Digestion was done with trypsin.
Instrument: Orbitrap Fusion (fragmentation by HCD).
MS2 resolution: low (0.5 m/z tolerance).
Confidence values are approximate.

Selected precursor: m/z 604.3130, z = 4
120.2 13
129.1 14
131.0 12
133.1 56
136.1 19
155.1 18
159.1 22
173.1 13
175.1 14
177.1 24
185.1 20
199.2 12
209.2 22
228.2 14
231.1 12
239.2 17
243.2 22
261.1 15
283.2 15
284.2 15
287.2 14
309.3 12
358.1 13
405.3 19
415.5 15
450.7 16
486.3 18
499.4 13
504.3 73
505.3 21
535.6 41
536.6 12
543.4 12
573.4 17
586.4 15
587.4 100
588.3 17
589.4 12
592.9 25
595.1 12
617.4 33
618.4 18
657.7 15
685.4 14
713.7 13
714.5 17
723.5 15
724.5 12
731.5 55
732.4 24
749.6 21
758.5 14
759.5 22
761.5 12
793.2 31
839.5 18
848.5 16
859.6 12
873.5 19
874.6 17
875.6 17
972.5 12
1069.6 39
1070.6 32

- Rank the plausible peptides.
  - HAPVVLNVSALEDPVNWSAMHK, confident

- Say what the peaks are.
  486.3 = y4, 573.4 = y5, 287.2 = y5++, 759.5 = y6, 873.5 = y7, 972.5 = y8, 1069.6 = y9, 535.6 = y9++, 592.9 = y10++, 749.6 = y13++, 793.2 = y14++, 209.2 = b2, 405.3 = b4, 504.3 = b5, 617.4 = b6, 309.3 = b6++, 731.5 = b7, 159.1 = imm W, 505.3 = b5 iso1, 618.4 = b6 iso1, 732.4 = b7 iso1, 1070.6 = y9 iso1